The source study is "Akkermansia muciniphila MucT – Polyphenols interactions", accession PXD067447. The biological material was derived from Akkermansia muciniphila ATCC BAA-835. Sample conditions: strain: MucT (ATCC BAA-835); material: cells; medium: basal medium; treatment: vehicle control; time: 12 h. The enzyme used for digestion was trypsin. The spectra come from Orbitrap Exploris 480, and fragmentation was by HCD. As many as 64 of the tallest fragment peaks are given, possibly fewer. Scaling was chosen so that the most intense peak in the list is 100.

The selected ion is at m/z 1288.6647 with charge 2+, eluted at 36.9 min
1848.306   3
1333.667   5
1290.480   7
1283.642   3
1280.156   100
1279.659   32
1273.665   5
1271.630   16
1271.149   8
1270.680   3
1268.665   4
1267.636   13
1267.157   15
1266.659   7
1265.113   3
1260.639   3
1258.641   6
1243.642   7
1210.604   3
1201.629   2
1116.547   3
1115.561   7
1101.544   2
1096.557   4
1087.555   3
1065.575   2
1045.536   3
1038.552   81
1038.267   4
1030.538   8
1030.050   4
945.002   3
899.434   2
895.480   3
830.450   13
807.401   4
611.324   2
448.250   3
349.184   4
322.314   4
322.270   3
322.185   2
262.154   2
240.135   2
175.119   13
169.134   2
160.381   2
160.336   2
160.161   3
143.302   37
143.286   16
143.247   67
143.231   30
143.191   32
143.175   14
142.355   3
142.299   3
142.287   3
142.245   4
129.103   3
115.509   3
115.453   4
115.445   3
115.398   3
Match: GSLQDSTVELFRKAGYNVYVSSR
How sure: very likely
PTMs: none | Calculated monoisotopic mass: 2575.3031 Da | Mass error: +4.6 ppm | Intensity explained: 43% | Bonds covered: 9 of 22 | Protein match: ATP phosphoribosyltransferase (hisG, B2UR48) | Location: 12-34 | Protein's organism: Akkermansia muciniphila | Observed mass: 2575.315 Da | Order not fixed by the main ion series: G1-D5, S6-E9, L10-R12, A14-V18
Ions assigned:
  175.119 y1
  240.135 b3-H2O
  262.154 y2
  349.184 y3
  448.250 y4
  611.324 y5
  807.401 y7-NH3
  830.450 y14^2+
  1030.050 y18-NH3^2+
  1038.552 y18^2+
  1087.555 y19-NH3^2+
  1115.561 y10
  1243.642 y11
  1279.659 precursor-H2O^2+
  1280.156 precursor-NH3^2+
  1333.667 b12